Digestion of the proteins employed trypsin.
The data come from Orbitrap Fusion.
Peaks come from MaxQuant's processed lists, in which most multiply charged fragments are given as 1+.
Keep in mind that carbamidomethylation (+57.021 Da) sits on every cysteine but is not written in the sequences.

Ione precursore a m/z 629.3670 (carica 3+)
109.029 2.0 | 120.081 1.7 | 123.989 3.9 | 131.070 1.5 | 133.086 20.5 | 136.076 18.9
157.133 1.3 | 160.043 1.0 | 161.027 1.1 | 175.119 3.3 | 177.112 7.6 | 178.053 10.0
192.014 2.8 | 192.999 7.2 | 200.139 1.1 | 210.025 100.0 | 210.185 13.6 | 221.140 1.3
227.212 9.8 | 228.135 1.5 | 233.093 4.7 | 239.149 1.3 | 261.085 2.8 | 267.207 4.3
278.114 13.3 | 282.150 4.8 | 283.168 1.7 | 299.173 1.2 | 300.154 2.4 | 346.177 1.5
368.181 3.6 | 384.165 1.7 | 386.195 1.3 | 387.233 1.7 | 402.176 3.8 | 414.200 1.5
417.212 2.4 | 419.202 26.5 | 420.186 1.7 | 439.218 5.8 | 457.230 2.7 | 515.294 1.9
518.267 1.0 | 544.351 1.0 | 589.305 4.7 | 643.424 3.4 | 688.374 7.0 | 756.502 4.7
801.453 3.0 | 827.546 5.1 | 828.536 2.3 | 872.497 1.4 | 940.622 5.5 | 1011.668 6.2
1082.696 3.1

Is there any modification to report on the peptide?
Negative.

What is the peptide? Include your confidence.
YNLADLNAALALVQLKR [99%]

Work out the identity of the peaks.
136.08 = imm Y; 175.12 = y1; 200.14 = y3-NH3++; 261.09 = b2-NH3; 278.11 = b2; 544.35 = y4; 643.42 = y5; 756.50 = y6; 827.55 = y7; 940.62 = y8; 1011.67 = y9; 1082.70 = y10

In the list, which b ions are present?
b2.

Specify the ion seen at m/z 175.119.
m/z 175.119: y1, the last residue (R), charge 1+.

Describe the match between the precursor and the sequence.
m/z calculated: 629.3668. Resulting error: +0.3 ppm.